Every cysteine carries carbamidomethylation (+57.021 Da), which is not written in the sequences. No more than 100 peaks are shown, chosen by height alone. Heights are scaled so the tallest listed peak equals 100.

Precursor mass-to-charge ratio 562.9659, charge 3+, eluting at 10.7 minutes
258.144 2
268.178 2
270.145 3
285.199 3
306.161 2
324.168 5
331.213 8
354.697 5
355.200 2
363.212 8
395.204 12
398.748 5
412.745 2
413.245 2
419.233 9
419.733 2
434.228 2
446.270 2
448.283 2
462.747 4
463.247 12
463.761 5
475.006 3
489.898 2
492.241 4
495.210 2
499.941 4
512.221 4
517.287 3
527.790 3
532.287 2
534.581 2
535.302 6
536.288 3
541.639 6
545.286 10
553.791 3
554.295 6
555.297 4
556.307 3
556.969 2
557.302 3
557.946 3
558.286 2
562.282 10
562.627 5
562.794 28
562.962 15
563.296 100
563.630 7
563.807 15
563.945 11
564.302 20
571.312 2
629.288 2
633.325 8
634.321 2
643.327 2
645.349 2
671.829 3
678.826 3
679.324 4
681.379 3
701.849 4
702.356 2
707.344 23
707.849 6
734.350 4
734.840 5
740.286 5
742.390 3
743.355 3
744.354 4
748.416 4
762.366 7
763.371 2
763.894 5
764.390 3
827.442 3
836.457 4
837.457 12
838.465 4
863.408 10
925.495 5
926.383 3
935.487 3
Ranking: {"KRPPVM(+15.99)VTEAGATEGK": "highly likely, 90%"}
Mods: oxidation on M6
Elemental formula: C71H123N21O24S
Calculated mass: 1685.8771 Da
Mass error: -0.7 ppm
Matched intensity: 15%
Cleavages seen: 7 of 15
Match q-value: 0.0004
From protein: Acetylglutamate kinase (argB, Q1D264)
Stretches of unproven order: K1-R2, P3-M6, A10-A12, T13-E14, G15-K16
Assigned peaks: 434.228 y4, 633.325 y7, 762.366 y8, 863.408 y9, 701.849 y14++, 285.199 b2, 363.212 b6++, 412.745 b7++, 527.790 b9++, 742.390 b14++, 744.354 y8-H2O, 268.178 b2-NH3, 354.697 b6-NH3++, 554.295 b10-H2O++, 541.639 parent-CH4SO+++, 556.969 parent-H2O+++, 557.302 parent-NH3+++, 355.200 b6-NH3++ 13C, 702.356 y14++ 13C, 763.371 y8 13C

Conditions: Organism: Myxococcus xanthus DK 1622. Sample conditions: strain: DK1622 background; material: cells. The enzyme used for digestion was trypsin. Instrument and fragmentation method: Orbitrap Exploris 480, HCD.